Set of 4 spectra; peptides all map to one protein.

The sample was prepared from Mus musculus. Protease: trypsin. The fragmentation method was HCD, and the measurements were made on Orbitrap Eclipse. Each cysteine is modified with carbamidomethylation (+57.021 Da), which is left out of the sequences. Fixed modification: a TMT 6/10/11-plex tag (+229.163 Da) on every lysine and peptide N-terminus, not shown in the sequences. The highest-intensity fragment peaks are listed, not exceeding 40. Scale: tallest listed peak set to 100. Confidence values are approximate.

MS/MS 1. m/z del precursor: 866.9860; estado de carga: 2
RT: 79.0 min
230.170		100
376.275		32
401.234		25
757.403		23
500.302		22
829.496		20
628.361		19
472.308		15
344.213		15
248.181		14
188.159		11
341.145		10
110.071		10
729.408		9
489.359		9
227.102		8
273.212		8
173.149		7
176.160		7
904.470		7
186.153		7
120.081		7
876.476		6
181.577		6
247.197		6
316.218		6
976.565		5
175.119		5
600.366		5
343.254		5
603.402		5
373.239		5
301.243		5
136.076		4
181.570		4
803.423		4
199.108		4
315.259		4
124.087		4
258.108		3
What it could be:
1. NGVQEFPENIK [99%]
Fragment annotation:
230.170		100 (tag ion)
376.275		32 (y1)
401.234		25 (b2)
757.403		23 (b5)
500.302		22 (b3)
829.496		20 (y5)
628.361		19 (b4)
472.308		15 (a3)
344.213		15 (b1)
248.181		14 (?)
188.159		11 (?)
341.145		10 (int(PEN))
110.071		10 (?)
729.408		9 (a5)
489.359		9 (y2)
227.102		8 (int(PE))
273.212		8 (?)
173.149		7 (?)
176.160		7 (?)
904.470		7 (b6)
186.153		7 (?)
120.081		7 (imm. F)
876.476		6 (a6)
181.577		6 (?)
247.197		6 (?)
316.218		6 (a1)
976.565		5 (y6)
175.119		5 (?)
600.366		5 (a4)
343.254		5 (?)
603.402		5 (y3)
373.239		5 (a2)
301.243		5 (?)
136.076		4 (?)
181.570		4 (?)
803.423		4 (?)
199.108		4 (int(PE-28))
315.259		4 (?)
124.087		4 (?)
258.108		3 (int(QE))

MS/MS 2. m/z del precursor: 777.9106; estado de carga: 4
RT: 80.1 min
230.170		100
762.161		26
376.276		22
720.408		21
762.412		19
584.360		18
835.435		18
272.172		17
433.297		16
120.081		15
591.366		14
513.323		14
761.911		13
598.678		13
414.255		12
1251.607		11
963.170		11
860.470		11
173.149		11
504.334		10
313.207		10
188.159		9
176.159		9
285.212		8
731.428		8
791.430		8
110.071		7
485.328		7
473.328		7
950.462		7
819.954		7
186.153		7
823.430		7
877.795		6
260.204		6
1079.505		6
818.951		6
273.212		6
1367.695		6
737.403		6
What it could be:
1. M[Oxidation]TVAFEFEDKKEDDESAGK [99%]
Fragment annotation:
230.170		100 (tag ion)
762.161		26 (prec-64(4+) isotope)
376.276		22 (y1)
720.408		21 (y5)
762.412		19 (prec-64(4+) 2nd isotope)
584.360		18 (b4-64)
835.435		18 (y6)
272.172		17 (?)
433.297		16 (y2)
120.081		15 (imm. F)
591.366		14 (y4)
513.323		14 (b3-64)
761.911		13 (prec-64(4+))
598.678		13 (y10(3+))
414.255		12 (b2-64)
1251.607		11 (b9-64)
963.170		11 (?)
860.470		11 (b6-64)
173.149		11 (?)
504.334		10 (y3)
313.207		10 (?)
188.159		9 (?)
176.159		9 (?)
285.212		8 (?)
731.428		8 (b5-64)
791.430		8 (?)
110.071		7 (?)
485.328		7 (?)
473.328		7 (?)
950.462		7 (y7)
819.954		7 (?)
186.153		7 (?)
823.430		7 (?)
877.795		6 (y17(3+))
260.204		6 (?)
1079.505		6 (y8)
818.951		6 (?)
273.212		6 (?)
1367.695		6 (?)
737.403		6 (?)

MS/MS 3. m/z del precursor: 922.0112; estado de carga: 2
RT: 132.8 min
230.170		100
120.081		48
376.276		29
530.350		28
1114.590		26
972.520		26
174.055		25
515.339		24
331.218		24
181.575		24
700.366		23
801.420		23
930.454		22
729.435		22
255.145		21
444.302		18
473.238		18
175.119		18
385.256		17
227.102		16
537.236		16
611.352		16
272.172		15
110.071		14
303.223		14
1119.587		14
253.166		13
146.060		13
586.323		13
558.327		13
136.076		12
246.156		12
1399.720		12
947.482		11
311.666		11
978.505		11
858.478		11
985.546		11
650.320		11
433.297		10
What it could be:
1. TLAVDENFLPELPR [99%]
Fragment annotation:
230.170		100 (tag ion)
120.081		48 (imm. F)
376.276		29 (?)
530.350		28 (?)
1114.590		26 (y9)
972.520		26 (b7)
174.055		25 (?)
515.339		24 (b3)
331.218		24 (b1)
181.575		24 (?)
700.366		23 (y12(2+))
801.420		23 (?)
930.454		22 (?)
729.435		22 (b5)
255.145		21 (y2-17)
444.302		18 (b2)
473.238		18 (?)
175.119		18 (y1)
385.256		17 (y3)
227.102		16 (int(PE))
537.236		16 (?)
611.352		16 (y5)
272.172		15 (y2)
110.071		14 (?)
303.223		14 (a1)
1119.587		14 (b8)
253.166		13 (?)
146.060		13 (?)
586.323		13 (?)
558.327		13 (?)
136.076		12 (?)
246.156		12 (?)
1399.720		12 (y12)
947.482		11 (?)
311.666		11 (?)
978.505		11 (?)
858.478		11 (b6)
985.546		11 (y8)
650.320		11 (?)
433.297		10 (?)

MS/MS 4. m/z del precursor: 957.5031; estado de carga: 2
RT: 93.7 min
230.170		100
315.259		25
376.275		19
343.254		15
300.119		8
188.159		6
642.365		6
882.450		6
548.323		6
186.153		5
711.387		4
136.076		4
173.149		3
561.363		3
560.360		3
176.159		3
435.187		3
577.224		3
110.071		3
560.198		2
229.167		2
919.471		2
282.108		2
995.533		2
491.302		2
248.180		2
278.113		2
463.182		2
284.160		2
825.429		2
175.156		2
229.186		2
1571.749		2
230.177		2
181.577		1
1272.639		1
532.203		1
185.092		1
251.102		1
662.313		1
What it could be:
1. IPSDYNLGNYGDK [99%]
Fragment annotation:
230.170		100 (tag ion)
315.259		25 (a1)
376.275		19 (y1)
343.254		15 (b1)
300.119		8 (int(PSD))
188.159		6 (?)
642.365		6 (b4)
882.450		6 (y6)
548.323		6 (y3)
186.153		5 (?)
711.387		4 (y4)
136.076		4 (imm. Y)
173.149		3 (?)
561.363		3 (?)
560.360		3 (?)
176.159		3 (?)
435.187		3 (?)
577.224		3 (int(PSDYN))
110.071		3 (?)
560.198		2 (?)
229.167		2 (?)
919.471		2 (b6)
282.108		2 (int(PSD-18))
995.533		2 (y7)
491.302		2 (y2)
248.180		2 (?)
278.113		2 (?)
463.182		2 (int(PSDY))
284.160		2 (?)
825.429		2 (y5)
175.156		2 (?)
229.186		2 (?)
1571.749		2 (y12)
230.177		2 (?)
181.577		1 (?)
1272.639		1 (y9)
532.203		1 (?)
185.092		1 (?)
251.102		1 (?)
662.313		1 (?)

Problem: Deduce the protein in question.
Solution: Leucine-rich repeat-containing protein 7 (Lrrc7, Q80TE7).

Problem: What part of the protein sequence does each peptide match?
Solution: NGVQEFPENIK (102-112), TLAVDENFLPELPR (326-339), MTVAFEFEDKKEDDESAGK (457-475), IPSDYNLGNYGDK (1231-1243).

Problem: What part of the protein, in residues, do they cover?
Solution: 57 of the 1490 residues, or 4%.